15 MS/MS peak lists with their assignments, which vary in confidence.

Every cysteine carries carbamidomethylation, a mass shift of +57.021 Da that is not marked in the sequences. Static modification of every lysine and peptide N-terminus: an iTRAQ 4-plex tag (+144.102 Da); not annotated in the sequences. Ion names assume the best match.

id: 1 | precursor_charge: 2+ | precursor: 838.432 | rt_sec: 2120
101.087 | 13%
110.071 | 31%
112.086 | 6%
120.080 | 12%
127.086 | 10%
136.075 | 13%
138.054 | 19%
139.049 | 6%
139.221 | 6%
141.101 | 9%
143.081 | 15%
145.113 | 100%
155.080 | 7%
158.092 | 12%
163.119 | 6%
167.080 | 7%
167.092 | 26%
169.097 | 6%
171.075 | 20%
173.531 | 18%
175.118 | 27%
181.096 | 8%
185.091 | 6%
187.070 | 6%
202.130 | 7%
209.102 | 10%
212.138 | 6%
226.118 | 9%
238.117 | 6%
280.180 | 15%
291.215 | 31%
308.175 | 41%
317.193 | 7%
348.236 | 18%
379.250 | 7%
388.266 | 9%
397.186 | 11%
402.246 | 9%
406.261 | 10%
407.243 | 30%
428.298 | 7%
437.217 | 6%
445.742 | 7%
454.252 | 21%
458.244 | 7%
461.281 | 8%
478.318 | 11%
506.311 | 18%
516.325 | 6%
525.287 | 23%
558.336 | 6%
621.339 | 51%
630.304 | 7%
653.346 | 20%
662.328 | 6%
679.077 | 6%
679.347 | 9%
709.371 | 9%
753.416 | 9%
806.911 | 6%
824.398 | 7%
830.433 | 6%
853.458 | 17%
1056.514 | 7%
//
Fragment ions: 175.118 (y1) | 317.193 (y3) | 454.252 (y4) | 525.287 (y5) | 653.346 (y6) | 853.458 (y8) | 308.175 (b1) | 407.243 (b2) | 506.311 (b3) | 621.339 (b4) | 158.092 (y1-NH3) | 437.217 (y4-NH3) | 280.180 (a1) | 379.250 (a2) | 478.318 (a3) | 110.071 (Imm-H) | 112.086 (Imm-R-NH3) | 136.075 (Imm-Y)
Best match: YVVDSDTVQAHAAR - confident, 99%

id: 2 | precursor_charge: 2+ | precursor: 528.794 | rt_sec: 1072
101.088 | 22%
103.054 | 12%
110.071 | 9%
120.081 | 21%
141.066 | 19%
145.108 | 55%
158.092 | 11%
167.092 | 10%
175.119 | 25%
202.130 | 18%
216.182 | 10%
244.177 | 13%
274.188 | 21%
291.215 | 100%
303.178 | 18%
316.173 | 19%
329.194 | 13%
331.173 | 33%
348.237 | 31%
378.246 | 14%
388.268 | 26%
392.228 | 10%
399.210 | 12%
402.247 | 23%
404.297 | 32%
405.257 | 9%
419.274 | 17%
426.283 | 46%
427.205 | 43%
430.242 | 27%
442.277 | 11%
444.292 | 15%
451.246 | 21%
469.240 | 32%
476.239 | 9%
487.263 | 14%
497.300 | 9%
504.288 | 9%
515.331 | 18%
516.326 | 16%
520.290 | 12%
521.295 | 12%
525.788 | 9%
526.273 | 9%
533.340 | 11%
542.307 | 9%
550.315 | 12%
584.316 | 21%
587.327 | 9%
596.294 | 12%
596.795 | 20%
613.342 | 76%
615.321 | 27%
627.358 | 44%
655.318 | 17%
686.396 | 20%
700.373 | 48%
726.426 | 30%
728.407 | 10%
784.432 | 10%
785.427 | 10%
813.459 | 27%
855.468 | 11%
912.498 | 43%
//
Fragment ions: 175.119 (y1) | 329.194 (y3) | 442.277 (y4) | 627.358 (y6) | 726.426 (y7) | 855.468 (y8) | 202.130 (b1) | 331.173 (b2) | 430.242 (b3) | 487.263 (b4) | 615.321 (b5) | 728.407 (b6) | 785.427 (b7) | 158.092 (y1-NH3) | 303.178 (a2) | 402.247 (a3) | 587.327 (a5) | 520.290 (p-NH3++) | 145.108 (intact tag)
Best match: GEVGQIGPR - fairly confident, 90%

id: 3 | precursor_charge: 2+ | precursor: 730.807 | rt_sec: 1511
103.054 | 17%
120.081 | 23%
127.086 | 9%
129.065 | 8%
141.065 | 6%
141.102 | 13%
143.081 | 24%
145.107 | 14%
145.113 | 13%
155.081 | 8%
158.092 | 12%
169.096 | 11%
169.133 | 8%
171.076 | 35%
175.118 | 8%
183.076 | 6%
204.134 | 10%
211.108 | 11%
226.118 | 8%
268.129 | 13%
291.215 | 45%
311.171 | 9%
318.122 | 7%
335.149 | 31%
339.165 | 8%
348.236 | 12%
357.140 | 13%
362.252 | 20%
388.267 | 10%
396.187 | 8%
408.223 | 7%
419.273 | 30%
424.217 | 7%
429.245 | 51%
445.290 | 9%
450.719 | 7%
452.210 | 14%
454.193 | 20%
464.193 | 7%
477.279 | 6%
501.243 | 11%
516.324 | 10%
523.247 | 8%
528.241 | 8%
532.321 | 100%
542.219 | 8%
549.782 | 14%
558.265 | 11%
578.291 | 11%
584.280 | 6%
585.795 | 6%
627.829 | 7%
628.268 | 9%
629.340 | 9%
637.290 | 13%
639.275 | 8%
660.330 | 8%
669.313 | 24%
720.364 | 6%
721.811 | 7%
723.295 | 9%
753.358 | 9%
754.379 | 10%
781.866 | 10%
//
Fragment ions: 175.118 (y1) | 335.149 (y2) | 464.193 (y3) | 723.295 (y5) | 452.210 (b2) | 523.247 (b3) | 637.290 (b4) | 158.092 (y1-NH3) | 318.122 (y2-NH3) | 424.217 (a2) | 721.811 (p-H2O++) | 120.081 (Imm-F)
Best match: FCANTCVECR - confident, 99%

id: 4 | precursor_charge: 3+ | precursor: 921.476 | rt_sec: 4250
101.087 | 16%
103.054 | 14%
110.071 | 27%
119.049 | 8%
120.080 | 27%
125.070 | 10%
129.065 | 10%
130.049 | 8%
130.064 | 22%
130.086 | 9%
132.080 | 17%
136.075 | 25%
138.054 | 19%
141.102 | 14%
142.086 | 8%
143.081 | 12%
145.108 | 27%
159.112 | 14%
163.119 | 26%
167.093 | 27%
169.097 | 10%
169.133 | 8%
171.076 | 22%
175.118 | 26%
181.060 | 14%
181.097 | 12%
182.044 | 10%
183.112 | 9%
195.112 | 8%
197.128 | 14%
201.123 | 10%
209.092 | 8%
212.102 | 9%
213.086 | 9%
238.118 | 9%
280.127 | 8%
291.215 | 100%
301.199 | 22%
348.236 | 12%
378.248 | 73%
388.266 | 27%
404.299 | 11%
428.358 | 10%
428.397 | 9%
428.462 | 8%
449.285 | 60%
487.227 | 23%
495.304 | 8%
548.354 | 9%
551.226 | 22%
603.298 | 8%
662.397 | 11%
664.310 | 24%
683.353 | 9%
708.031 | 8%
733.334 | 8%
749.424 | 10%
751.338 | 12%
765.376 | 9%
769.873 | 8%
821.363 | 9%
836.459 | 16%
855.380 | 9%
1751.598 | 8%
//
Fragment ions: 291.215 (y1) | 378.248 (y2) | 449.285 (y3) | 548.354 (y4) | 662.397 (y5) | 749.424 (y6) | 836.459 (y7) | 551.226 (b4) | 664.310 (b5) | 751.338 (b6) | 487.227 (b4-CH4SO) | 733.334 (b6-H2O) | 145.108 (intact tag)
Best match: M[Oxidation]SGDLSSNVTVSVTSSTISSNVASK - fairly confident, 90%

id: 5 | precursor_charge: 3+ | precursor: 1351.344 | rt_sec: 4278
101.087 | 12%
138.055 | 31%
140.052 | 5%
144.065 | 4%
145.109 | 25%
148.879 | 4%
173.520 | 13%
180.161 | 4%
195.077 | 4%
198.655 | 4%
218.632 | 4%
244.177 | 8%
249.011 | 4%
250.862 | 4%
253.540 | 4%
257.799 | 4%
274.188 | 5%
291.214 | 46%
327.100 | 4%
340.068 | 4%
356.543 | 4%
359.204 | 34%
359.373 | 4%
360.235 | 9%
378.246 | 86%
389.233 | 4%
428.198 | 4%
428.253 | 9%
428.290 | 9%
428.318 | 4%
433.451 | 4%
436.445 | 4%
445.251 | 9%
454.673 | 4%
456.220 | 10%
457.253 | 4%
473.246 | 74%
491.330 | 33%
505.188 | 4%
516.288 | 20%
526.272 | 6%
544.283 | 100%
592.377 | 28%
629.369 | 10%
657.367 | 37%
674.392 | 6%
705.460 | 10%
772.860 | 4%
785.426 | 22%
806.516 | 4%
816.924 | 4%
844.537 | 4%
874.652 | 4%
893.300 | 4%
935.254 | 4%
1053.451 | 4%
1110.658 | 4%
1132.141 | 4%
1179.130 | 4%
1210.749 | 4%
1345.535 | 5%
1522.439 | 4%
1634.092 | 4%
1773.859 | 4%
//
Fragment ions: 291.214 (y1) | 378.246 (y2) | 491.330 (y3) | 592.377 (y4) | 705.460 (y5) | 806.516 (y6) | 244.177 (b1) | 359.204 (b2) | 473.246 (b3) | 544.283 (b4) | 657.367 (b5) | 785.426 (b6) | 274.188 (y1-NH3) | 360.235 (y2-H2O) | 456.220 (b3-NH3) | 526.272 (b4-H2O) | 445.251 (a3) | 516.288 (a4) | 629.369 (a5) | 145.109 (intact tag)
Best match: VDNALQSGNSQESVTEQDSKDSTYSLSSTLTLSK - fairly confident, 90%

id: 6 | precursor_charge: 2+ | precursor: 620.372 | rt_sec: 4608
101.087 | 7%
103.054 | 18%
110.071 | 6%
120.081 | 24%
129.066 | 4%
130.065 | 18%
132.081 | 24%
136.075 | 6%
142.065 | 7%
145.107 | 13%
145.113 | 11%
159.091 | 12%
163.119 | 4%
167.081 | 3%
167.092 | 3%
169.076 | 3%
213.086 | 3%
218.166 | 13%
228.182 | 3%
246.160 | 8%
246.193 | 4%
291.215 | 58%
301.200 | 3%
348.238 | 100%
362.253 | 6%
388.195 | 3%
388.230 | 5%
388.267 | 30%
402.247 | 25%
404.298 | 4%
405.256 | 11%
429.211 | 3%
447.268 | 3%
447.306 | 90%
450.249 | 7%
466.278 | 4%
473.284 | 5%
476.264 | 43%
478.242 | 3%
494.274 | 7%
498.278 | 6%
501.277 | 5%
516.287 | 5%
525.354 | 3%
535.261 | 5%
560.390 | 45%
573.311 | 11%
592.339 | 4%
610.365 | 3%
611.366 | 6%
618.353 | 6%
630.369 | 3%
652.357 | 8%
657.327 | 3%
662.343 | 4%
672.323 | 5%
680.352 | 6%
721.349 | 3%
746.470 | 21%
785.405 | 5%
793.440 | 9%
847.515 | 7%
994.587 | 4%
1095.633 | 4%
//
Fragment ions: 291.215 (y1) | 348.238 (y2) | 447.306 (y3) | 560.390 (y4) | 746.470 (y5) | 847.515 (y6) | 994.587 (y7) | 246.160 (b1) | 494.274 (b3) | 680.352 (b4) | 793.440 (b5) | 476.264 (b3-H2O) | 662.343 (b4-H2O) | 218.166 (a1) | 466.278 (a3) | 652.357 (a4) | 611.366 (p-H2O++) | 120.081 (Imm-F) | 159.091 (Imm-W)
Best match: TFTWLVGK - confident, 99%

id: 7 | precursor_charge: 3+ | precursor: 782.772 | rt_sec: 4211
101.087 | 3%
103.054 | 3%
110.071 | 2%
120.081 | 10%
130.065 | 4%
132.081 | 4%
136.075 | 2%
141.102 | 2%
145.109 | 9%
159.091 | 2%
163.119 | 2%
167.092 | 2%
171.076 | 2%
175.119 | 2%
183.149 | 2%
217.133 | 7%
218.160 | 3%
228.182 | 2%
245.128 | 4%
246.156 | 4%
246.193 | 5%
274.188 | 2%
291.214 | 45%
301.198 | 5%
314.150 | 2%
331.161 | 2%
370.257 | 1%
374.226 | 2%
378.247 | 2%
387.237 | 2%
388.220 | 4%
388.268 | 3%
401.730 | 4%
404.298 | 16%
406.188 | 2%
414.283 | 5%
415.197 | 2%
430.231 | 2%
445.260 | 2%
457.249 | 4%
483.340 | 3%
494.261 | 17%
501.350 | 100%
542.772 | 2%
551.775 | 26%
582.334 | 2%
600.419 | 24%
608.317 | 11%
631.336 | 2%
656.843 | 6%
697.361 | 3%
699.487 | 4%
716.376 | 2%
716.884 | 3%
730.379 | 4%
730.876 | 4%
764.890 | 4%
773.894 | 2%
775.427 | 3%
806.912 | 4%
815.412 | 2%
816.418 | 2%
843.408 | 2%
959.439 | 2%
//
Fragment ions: 291.214 (y1) | 404.298 (y2) | 501.350 (y3) | 600.419 (y4) | 699.487 (y5) | 246.156 (b1) | 406.188 (b2) | 388.220 (b4++) | 494.261 (b6++) | 551.775 (b7++) | 608.317 (b8++) | 656.843 (b9++) | 730.379 (b10++) | 773.894 (b11++) | 274.188 (y1-NH3) | 483.340 (y3-H2O) | 542.772 (b7-H2O++) | 764.890 (b11-H2O++) | 815.412 (b12-H2O++) | 218.160 (a1) | 217.133 (PF-CO internal) | 245.128 (PF internal) | 370.257 (PK internal) | 582.334 (PKPD internal) | 697.361 (PKPDD internal) | 120.081 (Imm-F) | 145.109 (intact tag) | 730.876 (b10++ 13C)
Best match: TCPKPDDLPFSTVVPLK - confident, 99%

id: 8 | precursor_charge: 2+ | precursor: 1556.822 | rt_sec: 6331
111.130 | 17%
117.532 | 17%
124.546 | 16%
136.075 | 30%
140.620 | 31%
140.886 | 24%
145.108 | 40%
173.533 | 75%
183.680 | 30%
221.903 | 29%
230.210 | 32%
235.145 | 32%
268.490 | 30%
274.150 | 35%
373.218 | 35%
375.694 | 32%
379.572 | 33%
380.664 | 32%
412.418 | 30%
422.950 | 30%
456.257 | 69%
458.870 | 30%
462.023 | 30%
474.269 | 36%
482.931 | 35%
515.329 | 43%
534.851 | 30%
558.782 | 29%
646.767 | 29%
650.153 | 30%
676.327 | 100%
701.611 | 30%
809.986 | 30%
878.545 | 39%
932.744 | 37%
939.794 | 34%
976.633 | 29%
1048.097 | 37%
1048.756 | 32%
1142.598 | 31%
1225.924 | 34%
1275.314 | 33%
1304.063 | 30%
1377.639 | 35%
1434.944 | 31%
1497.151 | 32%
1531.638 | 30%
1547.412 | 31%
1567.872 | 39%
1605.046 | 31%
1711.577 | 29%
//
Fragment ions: 515.329 (y4) | 274.150 (b1) | 373.218 (b2) | 474.269 (b3) | 676.327 (b5) | 456.257 (b3-H2O) | 136.075 (Imm-Y) | 145.108 (intact tag)
Best match: EVTSDSGSIVVSGLTPGVEYVYTIQVLR - tentative, 60%

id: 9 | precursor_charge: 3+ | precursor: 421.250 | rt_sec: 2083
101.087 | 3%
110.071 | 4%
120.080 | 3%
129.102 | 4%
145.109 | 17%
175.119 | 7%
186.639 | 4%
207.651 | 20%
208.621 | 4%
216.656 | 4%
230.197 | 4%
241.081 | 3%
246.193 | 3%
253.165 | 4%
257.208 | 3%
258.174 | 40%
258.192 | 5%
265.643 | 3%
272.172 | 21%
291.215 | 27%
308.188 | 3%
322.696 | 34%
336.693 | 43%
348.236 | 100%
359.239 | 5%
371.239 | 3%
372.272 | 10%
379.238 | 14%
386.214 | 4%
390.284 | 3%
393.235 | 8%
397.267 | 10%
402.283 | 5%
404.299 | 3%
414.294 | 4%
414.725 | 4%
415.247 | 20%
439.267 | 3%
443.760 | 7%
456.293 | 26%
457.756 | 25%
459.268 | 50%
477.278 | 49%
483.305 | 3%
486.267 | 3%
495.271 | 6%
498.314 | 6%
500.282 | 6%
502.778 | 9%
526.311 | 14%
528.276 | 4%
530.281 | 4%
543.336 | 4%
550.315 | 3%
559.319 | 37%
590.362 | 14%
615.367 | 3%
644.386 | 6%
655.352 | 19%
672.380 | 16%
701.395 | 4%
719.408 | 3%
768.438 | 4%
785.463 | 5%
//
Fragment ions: 291.215 (y1) | 348.236 (y2) | 477.278 (y3) | 590.362 (y4) | 719.408 (y5) | 502.778 (y7++) | 258.192 (b1) | 414.294 (b2) | 207.651 (b2++) | 543.336 (b3) | 272.172 (b3++) | 672.380 (b4) | 336.693 (b4++) | 785.463 (b5) | 393.235 (b5++) | 457.756 (b6++) | 486.267 (b7++) | 459.268 (y3-H2O) | 701.395 (y5-H2O) | 397.267 (b2-NH3) | 526.311 (b3-NH3) | 655.352 (b4-NH3) | 768.438 (b5-NH3) | 230.197 (a1) | 644.386 (a4) | 415.247 (p-H2O+++) | 528.276 (REEI internal) | 145.109 (intact tag)
Best match: LREEIEGK - confident, 99%

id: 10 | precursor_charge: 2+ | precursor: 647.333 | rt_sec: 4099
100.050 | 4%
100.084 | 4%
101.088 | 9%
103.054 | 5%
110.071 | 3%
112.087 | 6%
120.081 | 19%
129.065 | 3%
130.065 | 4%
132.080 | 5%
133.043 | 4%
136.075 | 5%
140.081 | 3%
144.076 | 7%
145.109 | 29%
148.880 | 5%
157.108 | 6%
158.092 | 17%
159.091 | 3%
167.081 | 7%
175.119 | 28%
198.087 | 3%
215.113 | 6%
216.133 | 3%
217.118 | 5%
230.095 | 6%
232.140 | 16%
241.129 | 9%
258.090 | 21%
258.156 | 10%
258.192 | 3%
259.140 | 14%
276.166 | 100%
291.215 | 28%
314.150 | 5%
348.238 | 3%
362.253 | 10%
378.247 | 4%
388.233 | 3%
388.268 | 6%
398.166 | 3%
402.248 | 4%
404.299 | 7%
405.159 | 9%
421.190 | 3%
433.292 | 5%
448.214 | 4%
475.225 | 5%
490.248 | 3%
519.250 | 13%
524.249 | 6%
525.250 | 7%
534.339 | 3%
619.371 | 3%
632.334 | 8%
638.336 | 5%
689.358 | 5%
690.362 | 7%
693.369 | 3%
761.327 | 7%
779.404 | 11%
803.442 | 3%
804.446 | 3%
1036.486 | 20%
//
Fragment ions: 175.119 (y1) | 276.166 (y2) | 448.214 (y4) | 519.250 (y5) | 632.334 (y6) | 779.404 (y7) | 1036.486 (y9) | 258.192 (b1) | 157.108 (y1-H2O) | 158.092 (y1-NH3) | 258.156 (y2-H2O) | 259.140 (y2-NH3) | 638.336 (p-H2O++) | 129.065 (AG internal) | 230.095 (PC-CO internal) | 258.090 (PC internal) | 405.159 (PCF internal) | 421.190 (CFL internal) | 112.087 (Imm-R-NH3) | 120.081 (Imm-F) | 133.043 (Imm-C(cam)) | 145.109 (intact tag)
Best match: IPCFLAGDTR - fairly confident, 90%

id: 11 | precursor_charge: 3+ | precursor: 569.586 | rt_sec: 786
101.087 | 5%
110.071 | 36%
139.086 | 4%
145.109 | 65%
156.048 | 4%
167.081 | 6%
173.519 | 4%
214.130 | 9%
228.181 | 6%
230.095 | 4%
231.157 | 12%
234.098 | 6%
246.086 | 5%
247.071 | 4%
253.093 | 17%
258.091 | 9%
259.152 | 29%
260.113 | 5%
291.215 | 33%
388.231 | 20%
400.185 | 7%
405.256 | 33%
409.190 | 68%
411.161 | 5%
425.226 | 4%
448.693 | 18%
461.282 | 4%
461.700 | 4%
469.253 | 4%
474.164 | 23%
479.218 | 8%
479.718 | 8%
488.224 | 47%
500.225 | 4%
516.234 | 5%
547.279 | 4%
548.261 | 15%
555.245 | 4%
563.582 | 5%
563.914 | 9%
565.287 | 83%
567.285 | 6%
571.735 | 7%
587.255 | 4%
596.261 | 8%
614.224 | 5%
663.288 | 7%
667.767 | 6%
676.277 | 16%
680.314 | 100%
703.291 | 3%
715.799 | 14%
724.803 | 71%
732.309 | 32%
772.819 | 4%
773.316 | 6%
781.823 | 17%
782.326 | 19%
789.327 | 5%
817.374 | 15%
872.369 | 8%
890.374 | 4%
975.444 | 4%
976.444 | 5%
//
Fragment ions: 291.215 (y1) | 405.256 (y2) | 565.287 (y3) | 680.314 (y4) | 817.374 (y5) | 409.190 (y5++) | 975.444 (y7) | 488.224 (y7++) | 596.261 (y9++) | 676.277 (y10++) | 724.803 (y11++) | 259.152 (b1) | 516.234 (b3) | 732.309 (b5) | 789.327 (b6) | 890.374 (b7) | 571.735 (b9++) | 388.231 (y2-NH3) | 547.279 (y3-H2O) | 548.261 (y3-NH3) | 663.288 (y4-NH3) | 400.185 (y5-H2O++) | 479.218 (y7-H2O++) | 587.255 (y9-H2O++) | 667.767 (y10-NH3++) | 715.799 (y11-H2O++) | 872.369 (b7-H2O) | 231.157 (a1) | 563.582 (p-H2O+++) | 563.914 (p-NH3+++) | 230.095 (PC-CO internal) | 253.093 (HD internal) | 258.091 (PC internal) | 411.161 (DGTH internal) | 474.164 (PCTD internal) | 110.071 (Imm-H) | 145.109 (intact tag) | 479.718 (y7-H2O++ 13C)
Best match: NPCTDGTHDCNK - confident, 99%

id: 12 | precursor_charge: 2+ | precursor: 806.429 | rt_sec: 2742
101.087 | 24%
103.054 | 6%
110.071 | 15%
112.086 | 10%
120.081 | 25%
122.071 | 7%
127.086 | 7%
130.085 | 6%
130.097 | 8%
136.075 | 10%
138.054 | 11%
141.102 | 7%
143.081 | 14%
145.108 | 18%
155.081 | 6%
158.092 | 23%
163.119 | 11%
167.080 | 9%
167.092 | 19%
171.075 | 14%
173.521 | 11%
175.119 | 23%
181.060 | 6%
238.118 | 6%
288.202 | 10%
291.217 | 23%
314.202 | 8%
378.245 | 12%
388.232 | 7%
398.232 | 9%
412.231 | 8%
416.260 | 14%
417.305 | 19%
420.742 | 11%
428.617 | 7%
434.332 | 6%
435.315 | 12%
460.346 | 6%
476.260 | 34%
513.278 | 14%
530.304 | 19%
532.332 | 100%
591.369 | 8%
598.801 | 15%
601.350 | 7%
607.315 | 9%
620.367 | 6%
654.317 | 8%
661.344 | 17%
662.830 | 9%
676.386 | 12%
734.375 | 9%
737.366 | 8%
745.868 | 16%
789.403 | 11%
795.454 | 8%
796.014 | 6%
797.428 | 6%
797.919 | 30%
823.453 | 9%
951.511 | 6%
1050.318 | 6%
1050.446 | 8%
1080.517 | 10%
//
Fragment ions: 175.119 (y1) | 288.202 (y2) | 416.260 (y3) | 530.304 (y4) | 661.344 (y5) | 789.403 (y6) | 1080.517 (y9) | 417.305 (b1) | 532.332 (b2) | 676.386 (b4) | 823.453 (b5) | 412.231 (b5++) | 951.511 (b6) | 476.260 (b6++) | 598.801 (b8++) | 662.830 (b9++) | 158.092 (y1-NH3) | 513.278 (y4-NH3) | 601.350 (b3-H2O) | 654.317 (b9-NH3++) | 591.369 (a3) | 795.454 (a5) | 797.428 (p-H2O++) | 797.919 (p-NH3++) | 112.086 (Imm-R-NH3) | 120.081 (Imm-F) | 145.108 (intact tag)
Best match: KDSGFQMNQLR - confident, 99%

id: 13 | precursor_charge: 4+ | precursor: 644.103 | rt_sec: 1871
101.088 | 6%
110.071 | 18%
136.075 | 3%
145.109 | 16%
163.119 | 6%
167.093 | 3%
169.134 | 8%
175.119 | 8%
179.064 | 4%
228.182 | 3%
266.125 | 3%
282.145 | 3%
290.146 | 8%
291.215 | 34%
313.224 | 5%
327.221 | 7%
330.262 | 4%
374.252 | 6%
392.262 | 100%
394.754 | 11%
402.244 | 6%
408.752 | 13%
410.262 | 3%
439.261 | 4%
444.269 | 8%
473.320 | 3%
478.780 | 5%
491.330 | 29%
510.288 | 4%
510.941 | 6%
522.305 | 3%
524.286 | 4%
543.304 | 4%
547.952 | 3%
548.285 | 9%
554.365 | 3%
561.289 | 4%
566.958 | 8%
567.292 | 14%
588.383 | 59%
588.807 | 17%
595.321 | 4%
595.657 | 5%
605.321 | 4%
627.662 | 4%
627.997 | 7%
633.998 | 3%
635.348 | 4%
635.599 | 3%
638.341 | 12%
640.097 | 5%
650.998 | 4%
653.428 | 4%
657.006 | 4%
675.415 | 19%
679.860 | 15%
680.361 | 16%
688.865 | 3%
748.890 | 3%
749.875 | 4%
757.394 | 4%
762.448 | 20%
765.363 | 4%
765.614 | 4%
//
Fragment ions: 291.215 (y1) | 392.262 (y2) | 491.330 (y3) | 588.383 (y4) | 675.415 (y5) | 762.448 (y6) | 554.365 (b2) | 653.428 (b3) | 327.221 (b3++) | 408.752 (b4++) | 444.269 (b5++) | 524.286 (b6++) | 588.807 (b7++) | 638.341 (b8++) | 688.865 (b9++) | 757.394 (b10++) | 547.952 (b11+++) | 566.958 (b12+++) | 374.252 (y2-H2O) | 473.320 (y3-H2O) | 679.860 (b9-H2O++) | 266.125 (HQ internal) | 110.071 (Imm-H) | 136.075 (Imm-Y) | 145.109 (intact tag) | 567.292 (b12+++ 13C) | 680.361 (b9-H2O++ 13C)
Best match: HKVYACEVTHQGLSSPVTK - confident, 99%

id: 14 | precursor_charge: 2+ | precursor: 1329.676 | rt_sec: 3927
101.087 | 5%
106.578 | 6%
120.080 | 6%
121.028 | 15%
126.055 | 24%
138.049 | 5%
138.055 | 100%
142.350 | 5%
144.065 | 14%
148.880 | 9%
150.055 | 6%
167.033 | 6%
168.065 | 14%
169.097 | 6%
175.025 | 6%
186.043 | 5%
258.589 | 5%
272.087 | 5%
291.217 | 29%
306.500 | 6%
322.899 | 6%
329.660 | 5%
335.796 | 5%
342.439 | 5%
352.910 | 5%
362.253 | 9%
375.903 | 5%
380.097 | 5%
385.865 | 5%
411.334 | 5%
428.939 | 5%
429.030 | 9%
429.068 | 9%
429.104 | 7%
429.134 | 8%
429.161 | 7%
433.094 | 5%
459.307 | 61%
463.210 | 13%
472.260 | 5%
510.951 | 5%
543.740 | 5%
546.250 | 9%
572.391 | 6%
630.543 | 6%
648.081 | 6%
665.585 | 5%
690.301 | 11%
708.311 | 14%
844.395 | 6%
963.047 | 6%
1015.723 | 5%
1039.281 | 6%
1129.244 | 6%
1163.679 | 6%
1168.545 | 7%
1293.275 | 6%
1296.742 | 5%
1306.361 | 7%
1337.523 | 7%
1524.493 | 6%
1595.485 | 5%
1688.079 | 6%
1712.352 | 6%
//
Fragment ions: 291.217 (y1) | 362.253 (y2) | 459.307 (y3) | 572.391 (y4) | 463.210 (b3) | 708.311 (b6) | 546.250 (b4-H2O) | 690.301 (b6-H2O)
Best match: CSATGSPTPTLEWTGGPGGQLPAK - fairly confident, 90%

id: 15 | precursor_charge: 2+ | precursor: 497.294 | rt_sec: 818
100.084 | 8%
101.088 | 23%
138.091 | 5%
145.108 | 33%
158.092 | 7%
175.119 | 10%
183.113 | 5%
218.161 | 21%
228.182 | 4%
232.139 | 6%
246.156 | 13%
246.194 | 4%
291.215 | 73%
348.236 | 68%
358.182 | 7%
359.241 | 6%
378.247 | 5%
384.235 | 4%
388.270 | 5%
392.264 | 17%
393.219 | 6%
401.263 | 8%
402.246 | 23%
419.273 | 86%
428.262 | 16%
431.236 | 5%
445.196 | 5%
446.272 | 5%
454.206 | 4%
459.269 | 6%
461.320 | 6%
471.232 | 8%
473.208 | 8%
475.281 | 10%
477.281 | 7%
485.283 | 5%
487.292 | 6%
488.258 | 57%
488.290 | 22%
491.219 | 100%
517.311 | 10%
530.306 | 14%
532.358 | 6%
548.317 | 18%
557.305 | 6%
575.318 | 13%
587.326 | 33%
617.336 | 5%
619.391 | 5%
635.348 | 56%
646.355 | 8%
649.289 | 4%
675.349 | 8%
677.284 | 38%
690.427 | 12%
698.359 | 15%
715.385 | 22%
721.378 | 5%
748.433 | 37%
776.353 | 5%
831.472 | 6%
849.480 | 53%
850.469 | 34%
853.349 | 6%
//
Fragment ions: 291.215 (y1) | 348.236 (y2) | 419.273 (y3) | 548.317 (y4) | 635.348 (y5) | 748.433 (y6) | 246.156 (b1) | 359.241 (b2) | 446.272 (b3) | 575.318 (b4) | 646.355 (b5) | 401.263 (y3-H2O) | 402.246 (y3-NH3) | 530.306 (y4-H2O) | 617.336 (y5-H2O) | 428.262 (b3-H2O) | 557.305 (b4-H2O) | 218.161 (a1) | 488.290 (p-H2O++) | 145.108 (intact tag)
Best match: TLSEAGK - confident, 99%

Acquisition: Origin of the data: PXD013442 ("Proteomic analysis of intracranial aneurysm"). The specimen is from Homo sapiens. Experimental condition: material: brain vessel tissue; groups in itraq mix: control and three intracranial aneurysm subgroups (pooled). Protein cleavage by trypsin. Instrument: LTQ Orbitrap, HCD.